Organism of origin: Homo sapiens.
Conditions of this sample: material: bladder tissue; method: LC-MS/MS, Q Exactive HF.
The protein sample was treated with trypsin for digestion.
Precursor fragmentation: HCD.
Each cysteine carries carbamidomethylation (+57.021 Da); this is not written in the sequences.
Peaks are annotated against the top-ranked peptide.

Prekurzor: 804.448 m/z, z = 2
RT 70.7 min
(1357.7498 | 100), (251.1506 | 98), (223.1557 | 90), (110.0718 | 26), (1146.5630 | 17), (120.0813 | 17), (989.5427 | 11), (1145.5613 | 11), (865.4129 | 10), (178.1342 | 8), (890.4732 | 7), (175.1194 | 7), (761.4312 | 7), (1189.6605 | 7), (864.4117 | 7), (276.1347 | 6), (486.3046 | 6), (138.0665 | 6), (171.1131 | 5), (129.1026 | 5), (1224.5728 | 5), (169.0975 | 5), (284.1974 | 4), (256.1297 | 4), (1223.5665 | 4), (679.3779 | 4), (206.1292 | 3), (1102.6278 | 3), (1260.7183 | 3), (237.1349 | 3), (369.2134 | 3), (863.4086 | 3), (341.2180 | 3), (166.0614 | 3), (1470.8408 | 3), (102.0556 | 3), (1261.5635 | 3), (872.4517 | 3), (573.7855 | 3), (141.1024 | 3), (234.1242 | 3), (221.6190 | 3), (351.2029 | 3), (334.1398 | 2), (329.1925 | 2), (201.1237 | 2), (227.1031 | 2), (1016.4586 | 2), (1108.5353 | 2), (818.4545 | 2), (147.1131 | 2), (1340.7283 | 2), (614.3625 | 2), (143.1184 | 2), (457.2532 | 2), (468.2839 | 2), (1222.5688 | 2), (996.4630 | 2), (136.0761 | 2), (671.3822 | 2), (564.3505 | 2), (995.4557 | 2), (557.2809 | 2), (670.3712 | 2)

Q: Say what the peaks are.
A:
* 175.1194 = y1 +R
* 486.3046 = y4 +PTL
* 614.3625 = y5 +Q
* 761.4312 = y6 +F
* 890.4732 = y7 +E
* 989.5427 = y8 +V
* 1102.6278 = y9 +I
* 1189.6605 = y10 +S
* 1357.7498 = y12 +PA
* 679.3779 = y12(2+)
* 1470.8408 = y13 +L
* 251.1506 = b2 +HL
* 1340.7283 = y12-NH3
* 670.3712 = y12-H2O(2+)
* 223.1557 = a2
* 141.1024 = internal-PA-CO
* 169.0975 = internal-PA
* 201.1237 = internal-SI
* 256.1297 = internal-PAS
* 276.1347 = internal-FQ
* 369.2134 = internal-LPAS
* 468.2839 = internal-PASIV
* 102.0556 = imm. E
* 110.0718 = imm. H
* 120.0813 = imm. F

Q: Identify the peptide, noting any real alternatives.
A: HLPASIVEFQPTLR
Confidence: high, 99%

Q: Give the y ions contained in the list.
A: y1, y4, y5, y6, y7, y8, y9, y10, y12 and y13.

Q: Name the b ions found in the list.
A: b2.

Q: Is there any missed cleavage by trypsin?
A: The peptide contains none.